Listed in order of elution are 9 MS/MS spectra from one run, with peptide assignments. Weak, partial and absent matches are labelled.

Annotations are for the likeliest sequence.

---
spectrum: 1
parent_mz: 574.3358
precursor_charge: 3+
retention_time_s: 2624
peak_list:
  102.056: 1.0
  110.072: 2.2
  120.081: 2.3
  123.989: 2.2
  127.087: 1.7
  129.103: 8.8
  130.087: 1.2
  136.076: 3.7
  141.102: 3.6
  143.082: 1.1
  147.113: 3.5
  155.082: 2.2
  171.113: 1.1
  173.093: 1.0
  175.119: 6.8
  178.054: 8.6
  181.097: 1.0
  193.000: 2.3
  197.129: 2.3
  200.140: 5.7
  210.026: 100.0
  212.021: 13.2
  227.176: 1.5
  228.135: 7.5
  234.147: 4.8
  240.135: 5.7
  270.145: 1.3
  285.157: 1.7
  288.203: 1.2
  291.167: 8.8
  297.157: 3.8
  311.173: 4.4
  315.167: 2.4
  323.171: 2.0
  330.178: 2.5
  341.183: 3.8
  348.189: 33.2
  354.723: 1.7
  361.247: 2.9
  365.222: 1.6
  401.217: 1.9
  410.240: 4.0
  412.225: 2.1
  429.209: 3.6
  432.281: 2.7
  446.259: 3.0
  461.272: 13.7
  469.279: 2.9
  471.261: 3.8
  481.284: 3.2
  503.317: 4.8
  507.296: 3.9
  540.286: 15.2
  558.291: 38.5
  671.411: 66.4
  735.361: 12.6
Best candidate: none found

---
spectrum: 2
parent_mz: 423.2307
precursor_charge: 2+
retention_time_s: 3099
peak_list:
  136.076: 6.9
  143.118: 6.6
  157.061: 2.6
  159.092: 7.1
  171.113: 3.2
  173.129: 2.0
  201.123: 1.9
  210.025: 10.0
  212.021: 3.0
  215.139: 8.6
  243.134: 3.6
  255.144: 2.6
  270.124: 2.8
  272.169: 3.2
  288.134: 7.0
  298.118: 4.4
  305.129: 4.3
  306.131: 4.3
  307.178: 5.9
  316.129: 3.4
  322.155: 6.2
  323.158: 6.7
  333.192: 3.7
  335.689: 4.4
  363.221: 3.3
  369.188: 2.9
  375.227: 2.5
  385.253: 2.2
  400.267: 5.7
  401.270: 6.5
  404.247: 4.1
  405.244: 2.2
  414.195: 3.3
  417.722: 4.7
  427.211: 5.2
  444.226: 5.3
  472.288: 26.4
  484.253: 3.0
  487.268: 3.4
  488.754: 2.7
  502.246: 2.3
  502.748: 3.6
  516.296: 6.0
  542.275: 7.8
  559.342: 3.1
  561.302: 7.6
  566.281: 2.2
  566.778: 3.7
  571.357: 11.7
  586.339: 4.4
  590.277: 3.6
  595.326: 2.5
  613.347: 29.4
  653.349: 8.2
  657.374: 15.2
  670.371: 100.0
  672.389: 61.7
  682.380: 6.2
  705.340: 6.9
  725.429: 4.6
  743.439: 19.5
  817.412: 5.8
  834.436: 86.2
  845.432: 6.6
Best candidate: no peptide assigned

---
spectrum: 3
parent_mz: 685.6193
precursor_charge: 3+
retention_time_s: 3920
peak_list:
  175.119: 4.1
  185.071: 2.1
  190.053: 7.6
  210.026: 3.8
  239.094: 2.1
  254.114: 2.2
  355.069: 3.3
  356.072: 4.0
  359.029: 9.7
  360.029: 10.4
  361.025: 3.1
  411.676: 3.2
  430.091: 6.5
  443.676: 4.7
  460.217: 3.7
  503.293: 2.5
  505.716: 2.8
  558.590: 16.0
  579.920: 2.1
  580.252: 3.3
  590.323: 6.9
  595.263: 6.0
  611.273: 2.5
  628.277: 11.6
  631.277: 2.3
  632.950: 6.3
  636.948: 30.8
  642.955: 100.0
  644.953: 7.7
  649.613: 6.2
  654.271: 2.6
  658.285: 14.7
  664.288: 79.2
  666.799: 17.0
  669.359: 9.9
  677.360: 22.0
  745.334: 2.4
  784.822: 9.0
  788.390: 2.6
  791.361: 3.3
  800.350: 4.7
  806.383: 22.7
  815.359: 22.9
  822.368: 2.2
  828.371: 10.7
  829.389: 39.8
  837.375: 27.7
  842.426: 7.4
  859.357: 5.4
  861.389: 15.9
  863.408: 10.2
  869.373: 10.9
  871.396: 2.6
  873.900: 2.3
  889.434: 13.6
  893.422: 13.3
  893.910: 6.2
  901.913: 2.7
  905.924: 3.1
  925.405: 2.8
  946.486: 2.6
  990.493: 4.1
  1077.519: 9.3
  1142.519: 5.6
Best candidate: unknown

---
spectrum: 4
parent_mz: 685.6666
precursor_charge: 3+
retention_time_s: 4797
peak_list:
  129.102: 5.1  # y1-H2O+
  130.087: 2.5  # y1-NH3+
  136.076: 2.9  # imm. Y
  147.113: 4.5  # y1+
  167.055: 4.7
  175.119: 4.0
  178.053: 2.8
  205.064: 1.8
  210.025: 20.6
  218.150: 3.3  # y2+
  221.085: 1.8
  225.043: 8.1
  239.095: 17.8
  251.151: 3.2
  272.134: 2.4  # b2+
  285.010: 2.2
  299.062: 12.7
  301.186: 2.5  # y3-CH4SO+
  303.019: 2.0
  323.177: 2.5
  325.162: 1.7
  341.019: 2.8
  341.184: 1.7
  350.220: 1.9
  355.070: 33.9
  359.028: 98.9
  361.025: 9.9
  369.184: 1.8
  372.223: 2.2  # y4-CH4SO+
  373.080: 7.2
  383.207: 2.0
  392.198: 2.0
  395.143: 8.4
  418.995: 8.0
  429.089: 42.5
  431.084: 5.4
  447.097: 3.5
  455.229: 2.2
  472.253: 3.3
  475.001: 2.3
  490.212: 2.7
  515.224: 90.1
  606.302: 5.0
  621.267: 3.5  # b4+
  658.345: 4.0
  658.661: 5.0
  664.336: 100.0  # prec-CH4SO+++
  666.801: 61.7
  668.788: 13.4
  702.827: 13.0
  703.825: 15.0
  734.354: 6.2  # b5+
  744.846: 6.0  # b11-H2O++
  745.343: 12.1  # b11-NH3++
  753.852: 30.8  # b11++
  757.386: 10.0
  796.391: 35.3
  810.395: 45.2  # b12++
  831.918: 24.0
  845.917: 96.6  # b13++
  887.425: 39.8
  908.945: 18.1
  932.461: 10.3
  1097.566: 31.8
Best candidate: RDWYLQREEETLAM[Oxidation]AK
Conf.: medium, 65%
Next best: something unlisted - very low, 35%

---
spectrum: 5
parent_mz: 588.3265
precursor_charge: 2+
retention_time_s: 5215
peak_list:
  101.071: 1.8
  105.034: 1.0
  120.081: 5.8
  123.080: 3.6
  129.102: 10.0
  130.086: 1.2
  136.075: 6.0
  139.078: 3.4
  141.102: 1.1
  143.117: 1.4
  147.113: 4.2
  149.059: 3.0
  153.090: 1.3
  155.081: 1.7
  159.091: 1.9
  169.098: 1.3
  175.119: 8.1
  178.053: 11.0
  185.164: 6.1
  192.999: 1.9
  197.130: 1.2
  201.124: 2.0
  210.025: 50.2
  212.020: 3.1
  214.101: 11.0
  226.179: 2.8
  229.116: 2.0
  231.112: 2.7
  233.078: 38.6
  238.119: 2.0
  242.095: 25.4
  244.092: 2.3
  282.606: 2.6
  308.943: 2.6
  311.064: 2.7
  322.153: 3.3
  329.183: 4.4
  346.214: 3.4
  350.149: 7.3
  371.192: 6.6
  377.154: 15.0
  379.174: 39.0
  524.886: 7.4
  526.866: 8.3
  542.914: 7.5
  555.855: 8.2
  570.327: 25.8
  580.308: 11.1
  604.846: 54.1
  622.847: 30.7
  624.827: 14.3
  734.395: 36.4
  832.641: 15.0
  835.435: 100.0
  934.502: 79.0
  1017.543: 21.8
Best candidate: no peptide assigned

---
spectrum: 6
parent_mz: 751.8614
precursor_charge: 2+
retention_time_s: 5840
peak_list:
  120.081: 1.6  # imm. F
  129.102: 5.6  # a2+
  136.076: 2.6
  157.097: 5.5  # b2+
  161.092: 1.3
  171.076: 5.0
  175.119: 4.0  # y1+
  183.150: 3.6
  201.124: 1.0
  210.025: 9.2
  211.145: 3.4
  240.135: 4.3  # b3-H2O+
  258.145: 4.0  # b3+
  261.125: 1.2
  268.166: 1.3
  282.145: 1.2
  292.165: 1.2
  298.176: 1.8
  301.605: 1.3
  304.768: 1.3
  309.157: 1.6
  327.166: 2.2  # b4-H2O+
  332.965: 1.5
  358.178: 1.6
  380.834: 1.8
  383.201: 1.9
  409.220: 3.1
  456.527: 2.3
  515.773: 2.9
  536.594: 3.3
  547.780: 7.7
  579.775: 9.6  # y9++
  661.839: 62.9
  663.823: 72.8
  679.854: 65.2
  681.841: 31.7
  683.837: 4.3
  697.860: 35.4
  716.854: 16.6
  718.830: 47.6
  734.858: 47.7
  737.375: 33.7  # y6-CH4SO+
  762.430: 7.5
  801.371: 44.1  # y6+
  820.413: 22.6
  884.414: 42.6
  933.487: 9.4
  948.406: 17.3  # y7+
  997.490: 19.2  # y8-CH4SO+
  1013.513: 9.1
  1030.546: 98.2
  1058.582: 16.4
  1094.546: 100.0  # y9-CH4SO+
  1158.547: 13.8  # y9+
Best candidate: GVTSPLM[Oxidation]GQM[Oxidation]FFR
Conf.: medium, 80%
Next best: something unlisted - very low, 20%

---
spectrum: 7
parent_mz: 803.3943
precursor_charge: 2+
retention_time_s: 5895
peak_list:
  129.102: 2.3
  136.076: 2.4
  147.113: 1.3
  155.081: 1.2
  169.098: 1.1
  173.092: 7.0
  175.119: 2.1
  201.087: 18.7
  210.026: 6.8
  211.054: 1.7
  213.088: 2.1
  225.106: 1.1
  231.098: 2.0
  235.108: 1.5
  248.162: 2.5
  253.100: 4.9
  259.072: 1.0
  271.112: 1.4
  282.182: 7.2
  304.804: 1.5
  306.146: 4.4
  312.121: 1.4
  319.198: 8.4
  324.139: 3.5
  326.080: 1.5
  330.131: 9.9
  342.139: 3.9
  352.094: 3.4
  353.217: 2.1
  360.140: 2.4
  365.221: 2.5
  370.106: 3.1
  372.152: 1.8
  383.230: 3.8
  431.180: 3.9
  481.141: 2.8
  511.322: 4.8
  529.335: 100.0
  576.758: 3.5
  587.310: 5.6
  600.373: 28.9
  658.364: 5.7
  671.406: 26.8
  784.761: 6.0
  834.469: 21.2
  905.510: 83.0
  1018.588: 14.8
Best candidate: unknown

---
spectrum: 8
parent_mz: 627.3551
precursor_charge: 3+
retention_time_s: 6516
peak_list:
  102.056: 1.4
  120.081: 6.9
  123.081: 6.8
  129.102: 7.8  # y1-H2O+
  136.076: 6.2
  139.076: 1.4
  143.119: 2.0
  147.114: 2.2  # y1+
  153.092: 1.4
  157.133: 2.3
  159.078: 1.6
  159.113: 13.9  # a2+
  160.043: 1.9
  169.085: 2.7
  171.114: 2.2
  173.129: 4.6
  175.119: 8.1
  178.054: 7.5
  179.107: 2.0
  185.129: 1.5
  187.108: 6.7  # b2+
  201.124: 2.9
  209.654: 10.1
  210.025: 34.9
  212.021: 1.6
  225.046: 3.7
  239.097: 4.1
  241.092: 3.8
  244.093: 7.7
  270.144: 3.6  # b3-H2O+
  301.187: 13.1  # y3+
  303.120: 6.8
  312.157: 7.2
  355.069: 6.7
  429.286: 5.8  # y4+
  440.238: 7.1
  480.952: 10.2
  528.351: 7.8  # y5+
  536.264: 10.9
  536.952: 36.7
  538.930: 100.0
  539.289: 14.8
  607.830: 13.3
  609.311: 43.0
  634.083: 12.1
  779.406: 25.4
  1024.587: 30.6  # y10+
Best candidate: SVTVDQILGINPDVKPGK
Conf.: fairly high, 90%
Next best: nothing close
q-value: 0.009 | Protein match: LysM domain-containing protein (CHLRE_09g393765v5, A8J094) | Residues whose order the peaks leave open: S1-V2, T3-L8, G9-D13, P16-G17

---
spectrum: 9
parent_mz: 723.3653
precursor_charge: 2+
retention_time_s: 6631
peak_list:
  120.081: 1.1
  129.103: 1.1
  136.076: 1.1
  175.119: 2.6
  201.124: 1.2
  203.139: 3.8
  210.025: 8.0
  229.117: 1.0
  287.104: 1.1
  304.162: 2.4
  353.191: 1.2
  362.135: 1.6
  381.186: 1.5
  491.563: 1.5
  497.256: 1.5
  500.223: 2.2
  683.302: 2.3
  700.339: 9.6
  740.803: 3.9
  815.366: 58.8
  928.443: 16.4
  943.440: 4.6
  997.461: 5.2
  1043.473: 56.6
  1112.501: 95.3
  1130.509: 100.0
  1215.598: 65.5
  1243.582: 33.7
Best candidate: unassigned

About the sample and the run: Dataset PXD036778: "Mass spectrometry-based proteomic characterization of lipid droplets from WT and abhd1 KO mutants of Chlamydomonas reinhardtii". Sample: Chlamydomonas reinhardtii. The sample: material: isolated lipid droplets; treatment: nitrogen starvation; genotype: wild type. Cleavage enzyme: trypsin. Spectrometer: Q Exactive HF.